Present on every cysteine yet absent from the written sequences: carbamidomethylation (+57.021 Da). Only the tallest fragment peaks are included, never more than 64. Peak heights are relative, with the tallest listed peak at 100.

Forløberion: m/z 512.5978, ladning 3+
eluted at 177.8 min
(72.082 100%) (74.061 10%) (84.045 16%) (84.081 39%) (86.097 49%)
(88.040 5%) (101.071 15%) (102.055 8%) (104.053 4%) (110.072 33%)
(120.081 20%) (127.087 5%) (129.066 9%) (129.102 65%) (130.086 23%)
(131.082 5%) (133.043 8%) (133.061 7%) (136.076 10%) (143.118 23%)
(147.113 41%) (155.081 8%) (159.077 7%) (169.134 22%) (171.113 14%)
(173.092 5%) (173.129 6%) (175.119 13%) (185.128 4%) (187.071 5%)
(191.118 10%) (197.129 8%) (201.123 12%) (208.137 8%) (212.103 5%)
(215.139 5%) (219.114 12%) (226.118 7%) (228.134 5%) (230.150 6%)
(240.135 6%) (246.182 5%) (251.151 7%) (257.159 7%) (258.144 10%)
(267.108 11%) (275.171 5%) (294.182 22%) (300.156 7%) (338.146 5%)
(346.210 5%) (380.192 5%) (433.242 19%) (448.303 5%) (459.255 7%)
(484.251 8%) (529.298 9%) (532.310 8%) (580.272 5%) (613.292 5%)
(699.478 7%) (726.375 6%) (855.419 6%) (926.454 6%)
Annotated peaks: y1 = 147.11, y1^2 = 74.06, y2 = 275.17, y3 = 346.21, y4 = 433.24, y5 = 532.31, b2 = 230.15, b5 = 529.30, y1-H2O = 129.10, y1-NH3 = 130.09, y2-H2O = 257.16, y2-NH3 = 258.14, b7-NH3 = 726.38, immonium V = 72.08, immonium E-H2O = 84.05, immonium K-NH3 = 84.08, immonium L/I = 86.10, immonium D = 88.04, immonium Q = 101.07, immonium E = 102.06, immonium C(cam) = 133.04
Best hit: TKGELVDCTVSAQK (prob. 99%)
Mods: only the fixed ones
Monoisotopic mass: 1534.7661 Da
Intensity explained: 54%
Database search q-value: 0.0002
Protein match: Sepiapterin reductase (SPR, A0ABI7XKL8)
Observed mass: 1534.772 Da
Residues whose order the peaks leave open: T1-K2, G3-L5, V6-T9
Another precursor seems to contribute: VAEIEHAEK [z=2] - b2 = 171.11, b3 = 300.16, y4 = 484.25, y5 = 613.29, y7 = 855.42, y8 = 926.45

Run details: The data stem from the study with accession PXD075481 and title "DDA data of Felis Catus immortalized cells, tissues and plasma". organism=Felis catus. The digest was prepared with trypsin. MS/MS on Q Exactive HF, fragmentation by HCD.